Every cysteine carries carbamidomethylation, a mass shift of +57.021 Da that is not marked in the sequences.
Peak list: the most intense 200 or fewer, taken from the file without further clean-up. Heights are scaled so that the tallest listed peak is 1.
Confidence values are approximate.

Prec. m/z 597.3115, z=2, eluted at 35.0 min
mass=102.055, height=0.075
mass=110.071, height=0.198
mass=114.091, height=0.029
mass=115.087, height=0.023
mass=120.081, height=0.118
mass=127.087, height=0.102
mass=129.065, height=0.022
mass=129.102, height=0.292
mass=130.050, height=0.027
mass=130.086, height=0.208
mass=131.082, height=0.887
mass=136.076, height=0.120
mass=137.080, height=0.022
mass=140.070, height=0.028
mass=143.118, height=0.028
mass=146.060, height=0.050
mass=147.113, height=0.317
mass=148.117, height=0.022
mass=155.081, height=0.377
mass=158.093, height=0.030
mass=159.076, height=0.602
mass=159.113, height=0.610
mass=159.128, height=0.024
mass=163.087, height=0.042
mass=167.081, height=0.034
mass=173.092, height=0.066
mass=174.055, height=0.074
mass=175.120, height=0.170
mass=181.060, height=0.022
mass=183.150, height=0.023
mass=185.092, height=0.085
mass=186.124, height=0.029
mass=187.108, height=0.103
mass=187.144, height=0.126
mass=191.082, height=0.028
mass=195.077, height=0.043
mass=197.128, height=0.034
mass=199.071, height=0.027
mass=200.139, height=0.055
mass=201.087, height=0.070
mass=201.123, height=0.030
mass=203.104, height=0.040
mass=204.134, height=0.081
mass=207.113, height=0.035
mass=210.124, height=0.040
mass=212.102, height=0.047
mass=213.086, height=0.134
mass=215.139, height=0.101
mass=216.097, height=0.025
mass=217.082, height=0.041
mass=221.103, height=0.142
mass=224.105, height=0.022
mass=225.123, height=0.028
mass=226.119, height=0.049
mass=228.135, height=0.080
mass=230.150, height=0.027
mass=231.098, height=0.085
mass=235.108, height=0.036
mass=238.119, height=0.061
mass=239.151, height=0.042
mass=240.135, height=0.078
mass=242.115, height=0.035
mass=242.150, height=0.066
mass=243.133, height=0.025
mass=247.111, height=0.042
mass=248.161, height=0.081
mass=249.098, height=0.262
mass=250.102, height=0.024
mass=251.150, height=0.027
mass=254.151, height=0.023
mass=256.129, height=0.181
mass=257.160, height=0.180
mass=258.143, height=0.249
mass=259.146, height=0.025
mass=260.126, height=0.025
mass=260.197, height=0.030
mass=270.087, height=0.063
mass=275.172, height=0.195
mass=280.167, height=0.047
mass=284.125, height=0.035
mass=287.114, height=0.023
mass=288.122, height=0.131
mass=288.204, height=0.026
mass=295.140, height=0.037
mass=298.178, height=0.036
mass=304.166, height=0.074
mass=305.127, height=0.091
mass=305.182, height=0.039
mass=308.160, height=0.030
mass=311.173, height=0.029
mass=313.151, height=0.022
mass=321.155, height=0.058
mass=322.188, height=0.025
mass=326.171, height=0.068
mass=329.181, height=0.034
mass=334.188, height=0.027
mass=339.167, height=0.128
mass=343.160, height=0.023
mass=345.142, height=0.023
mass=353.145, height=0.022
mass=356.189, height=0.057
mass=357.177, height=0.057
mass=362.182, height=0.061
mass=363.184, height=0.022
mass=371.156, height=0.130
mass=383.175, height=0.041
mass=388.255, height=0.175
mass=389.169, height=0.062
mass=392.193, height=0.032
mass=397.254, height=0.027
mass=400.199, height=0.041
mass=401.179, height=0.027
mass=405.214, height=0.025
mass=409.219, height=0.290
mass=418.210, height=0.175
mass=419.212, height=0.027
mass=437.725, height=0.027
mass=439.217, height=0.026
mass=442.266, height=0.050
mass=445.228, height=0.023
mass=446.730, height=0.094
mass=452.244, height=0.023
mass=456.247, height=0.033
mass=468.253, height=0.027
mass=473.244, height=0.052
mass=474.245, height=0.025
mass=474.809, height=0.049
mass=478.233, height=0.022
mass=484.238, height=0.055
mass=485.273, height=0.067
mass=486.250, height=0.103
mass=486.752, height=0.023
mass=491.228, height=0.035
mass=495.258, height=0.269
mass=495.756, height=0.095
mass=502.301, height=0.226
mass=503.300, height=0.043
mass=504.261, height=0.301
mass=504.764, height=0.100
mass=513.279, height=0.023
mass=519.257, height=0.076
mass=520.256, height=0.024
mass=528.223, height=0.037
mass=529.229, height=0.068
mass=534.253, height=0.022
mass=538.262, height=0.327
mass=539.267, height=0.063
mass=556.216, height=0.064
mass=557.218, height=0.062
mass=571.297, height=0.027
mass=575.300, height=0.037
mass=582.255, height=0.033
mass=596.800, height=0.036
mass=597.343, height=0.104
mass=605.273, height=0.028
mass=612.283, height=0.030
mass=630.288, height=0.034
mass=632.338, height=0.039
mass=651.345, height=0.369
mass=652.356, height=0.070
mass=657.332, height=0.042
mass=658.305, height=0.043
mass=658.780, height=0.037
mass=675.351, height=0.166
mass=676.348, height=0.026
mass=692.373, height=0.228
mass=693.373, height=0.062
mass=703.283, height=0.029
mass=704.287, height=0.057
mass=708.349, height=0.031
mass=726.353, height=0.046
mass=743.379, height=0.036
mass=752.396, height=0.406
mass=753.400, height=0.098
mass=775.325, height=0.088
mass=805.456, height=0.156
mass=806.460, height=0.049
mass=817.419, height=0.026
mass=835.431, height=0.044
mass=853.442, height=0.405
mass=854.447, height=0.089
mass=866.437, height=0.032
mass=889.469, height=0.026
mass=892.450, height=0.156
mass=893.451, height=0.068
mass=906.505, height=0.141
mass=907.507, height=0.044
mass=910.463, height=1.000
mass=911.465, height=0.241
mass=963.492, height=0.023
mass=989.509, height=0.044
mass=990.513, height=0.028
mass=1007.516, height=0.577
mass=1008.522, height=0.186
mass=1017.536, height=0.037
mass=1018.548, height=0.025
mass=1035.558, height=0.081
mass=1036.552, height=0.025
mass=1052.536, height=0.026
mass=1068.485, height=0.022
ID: SVPGTTLESFR, very strong
PTMs: none
Elemental formula: C52H84N14O18
Monoisotopic mass: 1192.6088 Da
Precursor mass error: -0.3 ppm
Bond coverage: 9 of 10
Measured neutral mass: 1192.608 Da
Order taken from the database: S1-V2
Fragment matches: 102.055: imm E | 120.081: imm F | 158.093: y1-NH3+ | 159.113: a2+ | 175.120: y1+ | 187.108: b2+ | 238.119: internal PGT-H2O | 242.115: internal GTT-H2O | 254.151: internal VPG | 256.129: internal PGT | 260.126: internal GTT | 322.188: y2+ | 357.177: internal PGTT | 392.193: y3-NH3+ | 409.219: y3+ | 445.228: internal TTLE | 446.730: y8-H2O++ | 495.258: y9-H2O++ | 495.756: y9-H2O++ isotope | 504.261: y9++ | 504.764: y9++ isotope | 538.262: y4+ | 539.267: y4+ isotope | 651.345: y5+ | 752.396: y6+ | 753.400: y6+ isotope | 835.431: y7-H2O+ | 853.442: y7+ | 854.447: y7+ isotope | 892.450: y8-H2O+ | 893.451: y8-H2O+ isotope | 910.463: y8+ | 911.465: y8+ isotope | 989.509: y9-H2O+ | 990.513: y9-H2O+ isotope | 1007.516: y9+ | 1008.522: y9+ isotope

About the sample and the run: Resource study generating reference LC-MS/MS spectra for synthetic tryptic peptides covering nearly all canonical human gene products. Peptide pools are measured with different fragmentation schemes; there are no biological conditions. Conditions of this sample: run type: standard. MS/MS fragmentation: HCD. These are synthetic peptides, not a digest.